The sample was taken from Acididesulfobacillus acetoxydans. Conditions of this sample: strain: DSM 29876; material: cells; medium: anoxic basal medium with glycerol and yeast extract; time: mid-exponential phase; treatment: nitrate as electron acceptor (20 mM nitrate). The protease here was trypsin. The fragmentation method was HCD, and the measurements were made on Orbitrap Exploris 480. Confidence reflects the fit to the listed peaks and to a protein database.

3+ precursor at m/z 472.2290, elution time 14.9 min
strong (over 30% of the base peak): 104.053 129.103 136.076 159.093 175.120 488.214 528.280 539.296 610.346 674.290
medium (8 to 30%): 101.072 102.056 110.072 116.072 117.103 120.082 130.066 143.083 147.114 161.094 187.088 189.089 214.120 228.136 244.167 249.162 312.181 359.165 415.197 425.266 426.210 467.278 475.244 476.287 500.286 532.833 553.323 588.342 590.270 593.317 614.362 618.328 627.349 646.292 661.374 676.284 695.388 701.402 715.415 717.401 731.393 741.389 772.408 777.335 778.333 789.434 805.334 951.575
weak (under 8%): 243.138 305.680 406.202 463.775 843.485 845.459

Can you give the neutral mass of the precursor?
The value is 1413.665 Da, the product of (m/z − 1.00728) and 3.

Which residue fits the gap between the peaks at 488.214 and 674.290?
The spacing of 186.076 matches tryptophan (W), whose residue mass is 186.079.

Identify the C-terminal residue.
Arginine, written R.

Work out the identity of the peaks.
* 175.120 = y1
* 312.181 = y2
* 425.266 = y3
* 553.323 = y4
* 610.346 = y5
* 305.680 = y5²⁺
* 741.389 = y6
* 488.214 = b4
* 674.290 = b5
* 805.334 = b6
* 593.317 = y5-NH3
* 777.335 = a6
* 101.072 = immonium Q
* 102.056 = immonium E
* 104.053 = immonium M
* 110.072 = immonium H
* 159.093 = immonium W

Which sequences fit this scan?
RDSEWMGQIHR (0.99)
Apparently also in the isolation window: RPDGIVGMDYHR [z=3] - b4 426.210, y3 475.244, b5 539.296, y4 590.270, b7 695.388, y6 778.333